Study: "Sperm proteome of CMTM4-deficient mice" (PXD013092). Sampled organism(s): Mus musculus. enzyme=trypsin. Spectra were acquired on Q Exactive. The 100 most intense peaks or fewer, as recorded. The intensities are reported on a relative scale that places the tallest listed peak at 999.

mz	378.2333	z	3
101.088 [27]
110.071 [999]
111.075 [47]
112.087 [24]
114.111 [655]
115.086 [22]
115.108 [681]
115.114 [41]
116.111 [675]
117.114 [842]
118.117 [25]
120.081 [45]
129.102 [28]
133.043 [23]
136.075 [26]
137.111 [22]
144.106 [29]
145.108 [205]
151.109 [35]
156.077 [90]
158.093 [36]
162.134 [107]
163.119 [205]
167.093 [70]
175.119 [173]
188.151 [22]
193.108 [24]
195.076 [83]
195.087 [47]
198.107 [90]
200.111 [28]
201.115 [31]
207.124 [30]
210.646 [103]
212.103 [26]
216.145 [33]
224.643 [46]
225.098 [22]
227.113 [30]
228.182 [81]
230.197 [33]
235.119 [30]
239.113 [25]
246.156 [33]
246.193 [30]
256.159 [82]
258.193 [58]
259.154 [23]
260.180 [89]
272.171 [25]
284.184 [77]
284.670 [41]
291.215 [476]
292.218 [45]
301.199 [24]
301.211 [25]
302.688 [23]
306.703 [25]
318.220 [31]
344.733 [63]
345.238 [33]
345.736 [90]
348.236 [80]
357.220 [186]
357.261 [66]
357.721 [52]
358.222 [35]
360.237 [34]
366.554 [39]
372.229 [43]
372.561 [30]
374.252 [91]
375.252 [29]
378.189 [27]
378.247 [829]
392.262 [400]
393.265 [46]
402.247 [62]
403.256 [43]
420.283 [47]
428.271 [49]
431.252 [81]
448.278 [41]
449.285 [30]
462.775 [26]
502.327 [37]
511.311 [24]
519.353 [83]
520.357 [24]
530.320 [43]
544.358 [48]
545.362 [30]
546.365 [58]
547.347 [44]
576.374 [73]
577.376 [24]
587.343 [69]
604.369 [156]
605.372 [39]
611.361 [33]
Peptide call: (itraq4)-RFVGHTK(itraq4) - 99%
Modifications: an iTRAQ 4-plex tag on the N-terminus and an iTRAQ 4-plex tag on K7
Theoretical neutral mass: 1131.6756 Da
Precursor mass error: +2.1 ppm
Explained intensity: 63%
Organism: Mus musculus
Measured neutral mass: 1131.678 Da
Order not shown by the fragments: none
Interpreted peaks:
110.071,immonium H
111.075,immonium H iso1
112.087,immonium R-NH3
114.111,reporter ion
115.108,reporter ion
115.114,reporter ion
116.111,reporter ion
117.114,reporter ion
118.117,reporter ion iso1
120.081,immonium F
145.108,whole tag
151.109,b1^2
167.093,GH-CO internal
195.087,GH internal
224.643,b2^2
239.113,HT internal
256.159,y3-H2O^2
284.670,y4-H2O^2
291.215,y1
292.218,y1 iso1
301.211,b1
302.688,b4^2
372.229,parent-H2O^3
372.561,parent-H2O^3 iso1
374.252,y2-H2O
375.252,y2-H2O iso1
392.262,y2
393.265,y2 iso1
420.283,a2
431.252,b2-NH3
448.278,b2
511.311,y3-H2O
519.353,a3
520.357,a3 iso1
530.320,b3-NH3
547.347,b3
576.374,a4
577.376,a4 iso1
587.343,b4-NH3
604.369,b4
605.372,b4 iso1